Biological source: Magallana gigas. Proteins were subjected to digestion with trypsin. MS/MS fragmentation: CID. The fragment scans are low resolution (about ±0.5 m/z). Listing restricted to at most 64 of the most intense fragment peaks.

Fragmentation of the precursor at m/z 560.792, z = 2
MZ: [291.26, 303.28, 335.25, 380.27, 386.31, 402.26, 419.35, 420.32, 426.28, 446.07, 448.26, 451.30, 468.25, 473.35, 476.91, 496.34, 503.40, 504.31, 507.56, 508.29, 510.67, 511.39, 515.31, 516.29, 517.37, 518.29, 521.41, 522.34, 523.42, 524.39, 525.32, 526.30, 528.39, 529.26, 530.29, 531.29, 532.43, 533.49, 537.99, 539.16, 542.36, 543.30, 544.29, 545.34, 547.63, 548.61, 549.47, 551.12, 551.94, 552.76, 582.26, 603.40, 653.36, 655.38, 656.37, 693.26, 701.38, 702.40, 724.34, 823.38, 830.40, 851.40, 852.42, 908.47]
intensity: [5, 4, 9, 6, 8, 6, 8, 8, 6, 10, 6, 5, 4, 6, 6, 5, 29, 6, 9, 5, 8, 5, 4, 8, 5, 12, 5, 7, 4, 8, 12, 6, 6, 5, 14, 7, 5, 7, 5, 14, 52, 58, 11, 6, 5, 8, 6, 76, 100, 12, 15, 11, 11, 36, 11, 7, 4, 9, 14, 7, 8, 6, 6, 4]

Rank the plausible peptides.
(-17.03)-QGPSIHVQGSK
Confidence in the match: 98%

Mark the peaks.
551.94: precursor-H2O++ | 655.38: y6 | 518.29: y5 | 603.40: b6 | 656.37: y6 isotope | 702.40: b7 | 335.25: b4-H2O | 419.35: y4 | 830.40: b8 | 448.26: b5-H2O | 402.26: y4-NH3 | 291.26: y3